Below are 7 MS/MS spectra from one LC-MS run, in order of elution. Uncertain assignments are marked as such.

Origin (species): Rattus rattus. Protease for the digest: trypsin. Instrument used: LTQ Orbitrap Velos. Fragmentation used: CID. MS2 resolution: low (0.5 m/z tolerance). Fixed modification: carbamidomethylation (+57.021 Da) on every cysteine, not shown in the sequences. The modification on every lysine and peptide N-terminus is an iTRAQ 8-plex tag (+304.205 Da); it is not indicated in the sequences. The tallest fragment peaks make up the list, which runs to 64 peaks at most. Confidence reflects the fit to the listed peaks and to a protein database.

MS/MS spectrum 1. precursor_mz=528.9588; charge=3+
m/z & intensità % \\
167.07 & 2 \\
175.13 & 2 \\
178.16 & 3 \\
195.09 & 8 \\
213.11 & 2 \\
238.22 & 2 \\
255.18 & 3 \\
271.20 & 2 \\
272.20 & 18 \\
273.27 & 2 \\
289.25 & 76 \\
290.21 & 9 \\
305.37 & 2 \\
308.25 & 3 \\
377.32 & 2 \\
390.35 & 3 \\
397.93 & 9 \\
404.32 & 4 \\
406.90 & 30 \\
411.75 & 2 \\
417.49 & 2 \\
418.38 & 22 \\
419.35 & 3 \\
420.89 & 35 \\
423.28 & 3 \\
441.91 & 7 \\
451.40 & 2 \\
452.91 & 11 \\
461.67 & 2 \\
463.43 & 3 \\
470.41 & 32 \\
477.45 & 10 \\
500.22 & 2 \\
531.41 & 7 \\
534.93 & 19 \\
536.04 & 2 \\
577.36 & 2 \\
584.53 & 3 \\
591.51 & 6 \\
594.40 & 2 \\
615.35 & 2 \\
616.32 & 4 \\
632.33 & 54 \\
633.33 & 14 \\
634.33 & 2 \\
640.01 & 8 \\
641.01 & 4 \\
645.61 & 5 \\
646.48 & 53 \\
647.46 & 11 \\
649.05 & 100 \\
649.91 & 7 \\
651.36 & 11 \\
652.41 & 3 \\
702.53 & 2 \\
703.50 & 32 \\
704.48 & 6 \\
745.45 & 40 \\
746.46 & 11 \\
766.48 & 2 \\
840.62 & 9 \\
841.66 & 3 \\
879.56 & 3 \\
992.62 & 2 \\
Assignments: 272.20: y2-NH3, 289.25: y2, 390.35: a1, 404.32: y3, 418.38: b1, 419.35: b1 iso1, 420.89: b5^2, 441.91: y7^2, 470.41: y8^2, 477.45: b6^2, 531.41: b2, 534.93: b7^2, 584.53: y10^2, 591.51: b8^2, 615.35: y5-NH3, 632.33: y5, 633.33: y5 iso1, 646.48: b3, 647.46: b3 iso1, 649.05: b9^2, 703.50: b4, 704.48: b4 iso1, 745.45: y6, 746.46: y6 iso1, 840.62: b5, 841.66: b5 iso1
Peptide matches:
1. IIN(deam)GHLDLDNR (prob. 0.99)
Calculated mass: 1583.8574 Da | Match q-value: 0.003 | Protein: E3 UFM1-protein ligase 1 (Ufl1, B2GV24) | Measured neutral mass: 1583.855 Da

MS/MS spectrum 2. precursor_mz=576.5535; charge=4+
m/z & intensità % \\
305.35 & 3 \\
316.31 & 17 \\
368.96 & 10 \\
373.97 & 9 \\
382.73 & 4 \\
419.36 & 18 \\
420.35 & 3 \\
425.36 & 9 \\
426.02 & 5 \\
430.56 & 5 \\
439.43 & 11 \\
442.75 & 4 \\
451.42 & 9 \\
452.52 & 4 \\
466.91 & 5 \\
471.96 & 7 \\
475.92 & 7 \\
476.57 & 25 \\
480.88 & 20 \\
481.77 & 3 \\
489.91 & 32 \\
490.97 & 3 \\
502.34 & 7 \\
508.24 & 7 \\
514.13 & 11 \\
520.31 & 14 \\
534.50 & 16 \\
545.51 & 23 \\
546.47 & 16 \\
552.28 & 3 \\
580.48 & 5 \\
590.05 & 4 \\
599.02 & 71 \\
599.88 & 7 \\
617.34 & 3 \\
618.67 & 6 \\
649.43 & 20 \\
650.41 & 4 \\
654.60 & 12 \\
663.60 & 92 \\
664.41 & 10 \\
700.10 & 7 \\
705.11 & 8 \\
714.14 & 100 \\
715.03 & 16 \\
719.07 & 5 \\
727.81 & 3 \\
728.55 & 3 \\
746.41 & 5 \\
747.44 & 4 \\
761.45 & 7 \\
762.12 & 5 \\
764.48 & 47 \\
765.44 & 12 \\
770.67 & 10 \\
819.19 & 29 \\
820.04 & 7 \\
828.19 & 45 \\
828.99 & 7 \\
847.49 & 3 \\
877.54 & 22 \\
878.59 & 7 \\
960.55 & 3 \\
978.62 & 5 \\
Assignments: 368.96: y3^2, 419.36: b1, 420.35: b1 iso1, 425.36: y4^2, 439.43: b5^2, 451.42: y1, 476.57: y8^3, 480.88: b6-H2O^2, 489.91: b6^2, 502.34: b2-H2O, 514.13: y9^3, 520.31: b2, 534.50: y5^2, 545.51: b7-H2O^2, 580.48: y2, 599.02: y6^2, 649.43: b3, 650.41: b3 iso1, 654.60: y7-H2O^2, 663.60: y7^2, 714.14: y8^2, 746.41: b4-H2O, 764.48: b4, 765.44: b4 iso1, 770.67: y9^2, 819.19: y10-H2O^2, 828.19: y10^2, 877.54: b5, 878.59: b5 iso1, 960.55: b6-H2O, 978.62: b6
Peptide matches:
1. NTEDLTEEW(diox)LREK (prob. 0.90)
Calculated mass: 2302.1902 Da | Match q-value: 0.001 | Protein: Glia maturation factor beta (Gmfb, Q63228) | Measured neutral mass: 2302.185 Da

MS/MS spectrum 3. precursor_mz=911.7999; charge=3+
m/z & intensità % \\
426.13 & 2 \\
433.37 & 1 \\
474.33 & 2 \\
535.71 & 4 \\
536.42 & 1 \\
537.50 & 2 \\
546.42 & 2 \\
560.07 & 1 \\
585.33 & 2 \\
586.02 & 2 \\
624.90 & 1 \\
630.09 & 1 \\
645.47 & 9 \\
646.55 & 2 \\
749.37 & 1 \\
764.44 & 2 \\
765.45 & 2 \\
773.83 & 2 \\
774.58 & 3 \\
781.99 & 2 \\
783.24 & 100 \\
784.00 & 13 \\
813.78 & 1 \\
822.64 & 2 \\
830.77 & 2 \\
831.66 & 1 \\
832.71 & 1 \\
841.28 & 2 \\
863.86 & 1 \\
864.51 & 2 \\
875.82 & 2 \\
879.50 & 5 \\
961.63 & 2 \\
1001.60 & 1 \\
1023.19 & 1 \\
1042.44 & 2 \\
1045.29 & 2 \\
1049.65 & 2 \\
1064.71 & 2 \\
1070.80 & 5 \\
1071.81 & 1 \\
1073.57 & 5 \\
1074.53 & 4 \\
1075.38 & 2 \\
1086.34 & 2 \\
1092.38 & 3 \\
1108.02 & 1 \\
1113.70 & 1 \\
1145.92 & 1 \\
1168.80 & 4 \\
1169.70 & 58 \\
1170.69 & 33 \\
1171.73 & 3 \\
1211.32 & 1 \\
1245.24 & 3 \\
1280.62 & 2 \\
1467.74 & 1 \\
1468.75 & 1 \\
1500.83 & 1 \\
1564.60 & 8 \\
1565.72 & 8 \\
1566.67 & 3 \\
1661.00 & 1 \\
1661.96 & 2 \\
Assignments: 537.50: y8^2, 645.47: b4, 646.55: b4 iso1, 773.83: y13-H2O^2, 783.24: y13^2, 879.50: b15^2, 1070.80: b8, 1071.81: b8 iso1, 1073.57: y8, 1092.38: b18^2, 1169.70: b9, 1170.69: b9 iso1, 1564.60: y13, 1565.72: y13 iso1
Peptide matches:
1. GAIVPAQEVPPPTVPM(ox)DYSW(diox)AR (prob. 0.35)
Measured neutral mass: 2732.378 Da

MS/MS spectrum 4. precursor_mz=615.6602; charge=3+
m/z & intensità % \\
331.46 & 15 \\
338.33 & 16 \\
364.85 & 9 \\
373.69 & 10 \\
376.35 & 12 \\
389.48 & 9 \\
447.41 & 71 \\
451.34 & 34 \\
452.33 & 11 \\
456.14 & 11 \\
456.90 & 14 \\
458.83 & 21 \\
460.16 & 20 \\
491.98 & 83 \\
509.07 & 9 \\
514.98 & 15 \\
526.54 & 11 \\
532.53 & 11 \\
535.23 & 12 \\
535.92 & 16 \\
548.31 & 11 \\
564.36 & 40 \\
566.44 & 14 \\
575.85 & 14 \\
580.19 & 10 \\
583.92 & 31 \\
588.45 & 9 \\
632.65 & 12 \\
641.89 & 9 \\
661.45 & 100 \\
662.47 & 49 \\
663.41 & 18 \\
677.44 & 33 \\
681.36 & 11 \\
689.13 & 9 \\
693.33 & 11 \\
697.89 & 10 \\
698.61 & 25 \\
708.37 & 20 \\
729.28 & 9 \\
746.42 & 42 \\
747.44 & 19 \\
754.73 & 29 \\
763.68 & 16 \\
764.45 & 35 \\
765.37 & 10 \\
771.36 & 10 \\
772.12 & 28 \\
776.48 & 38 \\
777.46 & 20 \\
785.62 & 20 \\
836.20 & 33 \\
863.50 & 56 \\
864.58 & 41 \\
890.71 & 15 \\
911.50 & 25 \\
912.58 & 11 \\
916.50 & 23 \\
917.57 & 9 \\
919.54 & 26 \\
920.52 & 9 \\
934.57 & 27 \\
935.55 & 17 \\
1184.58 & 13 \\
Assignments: 331.46: y5^2, 338.33: y2, 376.35: b1, 447.41: b2, 451.34: y3, 452.33: y3 iso1, 491.98: b7^2, 535.23: b8^2, 548.31: b3, 564.36: y4, 583.92: b9-H2O^2, 661.45: y5, 662.47: y5 iso1, 677.44: b4, 697.89: b11^2, 746.42: b5-H2O, 747.44: b5-H2O iso1, 754.73: b12^2, 764.45: b5, 765.37: b5 iso1, 776.48: y6, 777.46: y6 iso1, 836.20: b13^2, 863.50: y7, 911.50: b6, 912.58: b6 iso1, 934.57: y8, 935.55: y8 iso1, 1184.58: b9
Peptide matches:
1. AATESFASDPILYR (prob. 0.99)
Calculated mass: 1843.9623 Da | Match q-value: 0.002 | Measured neutral mass: 1843.959 Da

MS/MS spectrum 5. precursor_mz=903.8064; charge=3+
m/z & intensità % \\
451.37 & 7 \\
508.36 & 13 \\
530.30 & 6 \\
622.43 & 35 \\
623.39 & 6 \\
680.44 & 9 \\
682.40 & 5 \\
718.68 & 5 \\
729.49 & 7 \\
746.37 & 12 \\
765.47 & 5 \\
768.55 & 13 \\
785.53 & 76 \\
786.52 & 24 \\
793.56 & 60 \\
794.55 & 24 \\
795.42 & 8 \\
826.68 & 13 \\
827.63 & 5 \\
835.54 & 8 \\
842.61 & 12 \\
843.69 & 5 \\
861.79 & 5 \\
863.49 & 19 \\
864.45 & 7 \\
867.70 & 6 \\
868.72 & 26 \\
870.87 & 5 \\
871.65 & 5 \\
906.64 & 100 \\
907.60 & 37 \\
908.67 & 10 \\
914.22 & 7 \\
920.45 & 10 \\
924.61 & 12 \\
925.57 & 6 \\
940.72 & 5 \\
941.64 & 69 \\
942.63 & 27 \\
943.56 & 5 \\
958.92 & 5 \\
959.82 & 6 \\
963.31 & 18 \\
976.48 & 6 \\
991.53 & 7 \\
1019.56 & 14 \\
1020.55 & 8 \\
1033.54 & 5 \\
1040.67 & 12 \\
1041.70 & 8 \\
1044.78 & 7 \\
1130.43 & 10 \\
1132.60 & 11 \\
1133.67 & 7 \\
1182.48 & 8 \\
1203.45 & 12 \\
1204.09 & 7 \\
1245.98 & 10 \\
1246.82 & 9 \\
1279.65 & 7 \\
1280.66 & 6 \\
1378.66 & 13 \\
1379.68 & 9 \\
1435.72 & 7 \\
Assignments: 451.37: y1, 508.36: y2, 622.43: y3, 623.39: y3 iso1, 680.44: b3, 768.55: y4-NH3, 785.53: y4, 786.52: y4 iso1, 793.56: b4, 794.55: b4 iso1, 826.68: b12-H2O^2, 835.54: b12^2, 906.64: b5, 907.60: b5 iso1, 924.61: y6-NH3, 925.57: y6-NH3 iso1, 941.64: y6, 942.63: y6 iso1, 963.31: b15^2, 1040.67: y7, 1041.70: y7 iso1, 1044.78: b16^2, 1130.43: b18^2, 1132.60: b7, 1133.67: b7 iso1
Peptide matches:
1. DM(ox)IILPEM(diox)VGSMVGVYNGK (prob. 0.80)
2. DM(diox)IILPEMVGSM(ox)VGVYNGK (prob. 0.05)
Protein: Small ribosomal subunit protein uS19 (Rps15, P62845) | Measured neutral mass: 2708.397 Da

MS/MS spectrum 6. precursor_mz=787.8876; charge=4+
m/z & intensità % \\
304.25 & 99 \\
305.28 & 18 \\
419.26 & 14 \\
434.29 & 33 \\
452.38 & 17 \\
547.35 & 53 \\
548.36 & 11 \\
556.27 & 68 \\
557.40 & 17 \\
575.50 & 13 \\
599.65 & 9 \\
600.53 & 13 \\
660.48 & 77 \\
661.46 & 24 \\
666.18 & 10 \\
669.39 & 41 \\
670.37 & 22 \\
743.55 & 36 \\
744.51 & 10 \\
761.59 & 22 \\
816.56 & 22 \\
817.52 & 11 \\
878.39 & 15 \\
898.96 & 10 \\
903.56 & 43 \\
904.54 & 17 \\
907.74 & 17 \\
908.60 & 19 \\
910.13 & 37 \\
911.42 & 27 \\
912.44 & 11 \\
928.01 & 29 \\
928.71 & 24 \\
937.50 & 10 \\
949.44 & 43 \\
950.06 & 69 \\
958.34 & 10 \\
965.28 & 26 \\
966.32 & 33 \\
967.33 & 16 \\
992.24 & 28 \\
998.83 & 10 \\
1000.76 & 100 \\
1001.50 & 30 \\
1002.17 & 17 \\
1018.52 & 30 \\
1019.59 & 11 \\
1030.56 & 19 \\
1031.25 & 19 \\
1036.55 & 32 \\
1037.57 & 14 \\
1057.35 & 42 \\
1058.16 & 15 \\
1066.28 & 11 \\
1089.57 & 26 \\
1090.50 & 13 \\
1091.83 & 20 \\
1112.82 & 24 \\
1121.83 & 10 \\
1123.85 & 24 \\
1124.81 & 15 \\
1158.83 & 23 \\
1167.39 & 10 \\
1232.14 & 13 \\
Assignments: 304.25: y2, 419.26: y3, 434.29: b1, 452.38: y7^2, 547.35: b2, 548.36: b2 iso1, 556.27: y4, 557.40: y4 iso1, 660.48: b3, 661.46: b3 iso1, 666.18: y11^2, 669.39: y5, 670.37: y5 iso1, 743.55: b4-H2O, 744.51: b4-H2O iso1, 761.59: b4, 816.56: y6, 817.52: y6 iso1, 903.56: y7, 904.54: y7 iso1, 907.74: y14^2, 908.60: b5, 910.13: b12^2, 949.44: b21^3, 965.28: y15^2, 966.32: b13^2, 1000.76: y16^2, 1001.50: y8-NH3, 1018.52: y8, 1030.56: b14^2, 1036.55: b6, 1037.57: b6 iso1, 1057.35: y17^2 or b15-H2O^2, 1066.28: b15^2, 1089.57: y9, 1090.50: y9 iso1, 1123.85: b16^2, 1167.39: b17^2
Peptide matches:
1. ELLTM(ox)QLADW(diox)HQLQADSFIHDER (prob. 0.85)
Calculated mass: 3147.5238 Da | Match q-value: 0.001 | Protein: Nuclear pore complex protein Nup98-Nup96 (Nup98, P49793) | Measured neutral mass: 3147.521 Da

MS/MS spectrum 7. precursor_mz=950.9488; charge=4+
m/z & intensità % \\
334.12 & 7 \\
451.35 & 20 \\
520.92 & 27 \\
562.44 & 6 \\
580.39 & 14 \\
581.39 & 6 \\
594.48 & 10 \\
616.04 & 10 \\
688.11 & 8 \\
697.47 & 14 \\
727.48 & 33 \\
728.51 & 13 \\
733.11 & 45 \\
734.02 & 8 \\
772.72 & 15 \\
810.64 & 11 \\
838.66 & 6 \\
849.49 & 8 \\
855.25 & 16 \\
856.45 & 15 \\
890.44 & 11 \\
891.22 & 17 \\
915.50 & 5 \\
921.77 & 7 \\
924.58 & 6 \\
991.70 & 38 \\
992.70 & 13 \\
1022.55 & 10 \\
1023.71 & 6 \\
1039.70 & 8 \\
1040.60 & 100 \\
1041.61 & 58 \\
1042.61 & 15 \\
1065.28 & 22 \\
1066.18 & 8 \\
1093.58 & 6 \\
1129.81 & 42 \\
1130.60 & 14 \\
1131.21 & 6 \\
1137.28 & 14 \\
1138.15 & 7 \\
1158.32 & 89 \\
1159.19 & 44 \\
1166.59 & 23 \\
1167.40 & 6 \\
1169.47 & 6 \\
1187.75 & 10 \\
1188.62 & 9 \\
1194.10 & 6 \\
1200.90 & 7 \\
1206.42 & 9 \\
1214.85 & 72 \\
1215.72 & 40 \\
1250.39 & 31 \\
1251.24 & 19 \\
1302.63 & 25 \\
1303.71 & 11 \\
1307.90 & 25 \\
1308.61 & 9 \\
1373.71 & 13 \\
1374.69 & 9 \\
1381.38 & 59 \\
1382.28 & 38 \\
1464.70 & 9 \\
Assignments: 451.35: y1, 520.92: y6^2, 562.44: y2-H2O, 580.39: y2, 581.39: y2 iso1, 594.48: y7^2, 616.04: b6^2, 697.47: b7^2, 727.48: y3, 728.51: y3 iso1, 733.11: b8^2, 849.49: b3, 855.25: b10^2, 856.45: y4, 890.44: b11^2, 991.70: b13^2, 1022.55: y6-H2O, 1023.71: y6-H2O iso1, 1040.60: y6, 1041.61: y6 iso1, 1065.28: b14^2, 1093.58: b5, 1129.81: b15^2, 1158.32: b16^2, 1187.75: y7, 1188.62: y7 iso1, 1214.85: b17^2, 1250.39: b18^2, 1302.63: y8, 1303.71: y8 iso1, 1307.90: b19^2, 1373.71: y9, 1374.69: y9 iso1, 1381.38: b20^2, 1464.70: b8
Peptide matches:
1. W(diox)YYPFHYAPFASDFEGIADM(ox)PSEFEK (prob. 0.85)
Calculated mass: 3799.7642 Da | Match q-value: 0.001 | Measured neutral mass: 3799.766 Da